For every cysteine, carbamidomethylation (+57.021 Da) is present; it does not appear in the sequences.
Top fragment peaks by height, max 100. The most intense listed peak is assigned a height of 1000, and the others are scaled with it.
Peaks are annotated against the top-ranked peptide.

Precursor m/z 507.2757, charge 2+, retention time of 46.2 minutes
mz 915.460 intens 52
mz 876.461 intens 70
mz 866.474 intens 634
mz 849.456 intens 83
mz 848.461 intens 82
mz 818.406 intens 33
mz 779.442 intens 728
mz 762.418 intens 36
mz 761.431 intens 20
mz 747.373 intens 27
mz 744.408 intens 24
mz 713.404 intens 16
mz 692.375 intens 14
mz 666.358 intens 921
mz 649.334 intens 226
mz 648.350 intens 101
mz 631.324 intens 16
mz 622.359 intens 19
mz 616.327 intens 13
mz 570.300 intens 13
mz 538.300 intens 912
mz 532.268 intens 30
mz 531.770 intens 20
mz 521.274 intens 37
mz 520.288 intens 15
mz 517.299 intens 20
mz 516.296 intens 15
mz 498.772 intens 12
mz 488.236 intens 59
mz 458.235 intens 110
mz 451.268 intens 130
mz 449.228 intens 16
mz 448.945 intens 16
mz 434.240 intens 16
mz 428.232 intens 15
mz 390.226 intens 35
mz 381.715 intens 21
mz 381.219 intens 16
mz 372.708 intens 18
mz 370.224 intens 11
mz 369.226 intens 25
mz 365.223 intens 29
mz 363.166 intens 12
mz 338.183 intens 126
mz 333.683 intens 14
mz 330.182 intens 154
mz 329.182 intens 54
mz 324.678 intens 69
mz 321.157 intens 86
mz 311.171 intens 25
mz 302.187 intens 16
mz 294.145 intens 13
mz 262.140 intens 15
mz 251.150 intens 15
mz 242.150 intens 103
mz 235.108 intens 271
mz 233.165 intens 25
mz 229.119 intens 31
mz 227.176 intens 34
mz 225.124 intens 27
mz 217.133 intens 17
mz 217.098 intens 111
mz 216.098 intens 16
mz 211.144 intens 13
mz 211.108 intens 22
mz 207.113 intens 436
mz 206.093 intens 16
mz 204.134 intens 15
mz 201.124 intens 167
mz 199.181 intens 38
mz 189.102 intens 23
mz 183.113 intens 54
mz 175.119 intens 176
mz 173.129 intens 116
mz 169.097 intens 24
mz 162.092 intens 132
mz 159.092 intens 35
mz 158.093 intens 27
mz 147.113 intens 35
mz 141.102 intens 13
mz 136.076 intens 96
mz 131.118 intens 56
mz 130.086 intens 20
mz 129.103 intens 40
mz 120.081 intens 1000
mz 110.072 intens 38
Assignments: y1 +R = 175.119 | y2 +Y = 338.183 | y3 +L = 451.268 | y4 +S = 538.300 | y5 +Q = 666.358 | y5++ = 333.683 | y6 +L = 779.442 | y6++ = 390.226 | y7 +S = 866.474 | b2 +FS = 235.108 | y1-NH3 = 158.093 | y2-NH3 = 321.157 | y3-NH3 = 434.240 | y4-H2O = 520.288 | y4-NH3 = 521.274 | y5-H2O = 648.350 | y5-NH3 = 649.334 | y5-H2O++ = 324.678 | y6-H2O = 761.431 | y6-NH3 = 762.418 | y6-H2O++ = 381.219 | y6-NH3++ = 381.715 | y7-H2O = 848.461 | y7-NH3 = 849.456 | b2-H2O = 217.098 | b3-H2O = 330.182 | a2 = 207.113 | internal SL-CO = 173.129 | internal SL-H2O = 183.113 | internal SL = 201.124 | internal QS = 216.098 | internal LQ = 242.150 | internal SLQ-H2O = 311.171 | internal SLQ = 329.182 | immonium F = 120.081 | immonium Y = 136.076
Candidate: FSLQSLYR
ID confidence: 99%
Not ruled out: none found
PTMs: none
Elemental formula: C47H72N12O13
Mass error: +2.6 ppm
Explained intensity: 83%
Bonds covered: 7 of 7
Protein match: TLD domain-containing protein 2 (TLDC2, A0PJX2)
Species: Homo sapiens
Neutral mass: 1012.537 Da
Residues the ladder does not order: none

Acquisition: Organism(s): Homo sapiens. The spectra were recorded with HCD fragmentation.